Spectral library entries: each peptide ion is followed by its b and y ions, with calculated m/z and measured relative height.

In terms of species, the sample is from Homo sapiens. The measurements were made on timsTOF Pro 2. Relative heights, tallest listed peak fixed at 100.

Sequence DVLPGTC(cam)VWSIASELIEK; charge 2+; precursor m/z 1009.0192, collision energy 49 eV
276.155 83 y2
328.187 32 b3
389.239 62 y3
482.261 83 b5
502.324 100 y4
583.309 75 b6
631.366 86 y5
718.398 62 y6
743.339 17 b7
789.435 57 y7
842.408 7 b8
902.519 60 y8
989.551 63 y9
1028.487 49 b9
1175.631 41 y10
1274.699 81 y11
1689.852 25 y15

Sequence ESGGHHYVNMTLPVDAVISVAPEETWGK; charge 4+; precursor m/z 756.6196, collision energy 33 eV
390.214 46 y3
423.703 49 y7^2
491.212 51 b9^2
556.733 49 b10^2
605.243 28 b6
663.798 46 b12^2
749.346 34 y6
819.372 87 b15^2
846.399 100 y7
854.891 46 b16^2
917.436 23 y8
1004.483 48 b19^2
1016.505 32 y9
1103.537 21 y10
1447.711 25 y27^2

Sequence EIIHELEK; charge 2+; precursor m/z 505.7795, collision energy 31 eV
243.134 3 b2
276.155 31 y2
389.239 11 y3
493.277 24 b4
518.282 33 y4
622.320 51 b5
655.341 100 y5
735.404 15 b6
768.425 50 y6
864.446 10 b7
881.509 15 y7

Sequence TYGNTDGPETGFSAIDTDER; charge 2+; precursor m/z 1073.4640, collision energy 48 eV
304.162 68 y2
419.188 94 y3
436.183 47 b4
520.236 98 y4
537.230 59 b5
635.263 61 y5
652.257 77 b6
709.279 50 b7
748.347 56 y6
819.384 68 y7
906.416 75 y8
935.374 100 b9
1036.422 44 b10
1053.485 46 y9
1110.506 63 y10
1211.554 36 y11
1340.596 67 y12
1437.649 37 y13
1494.671 45 y14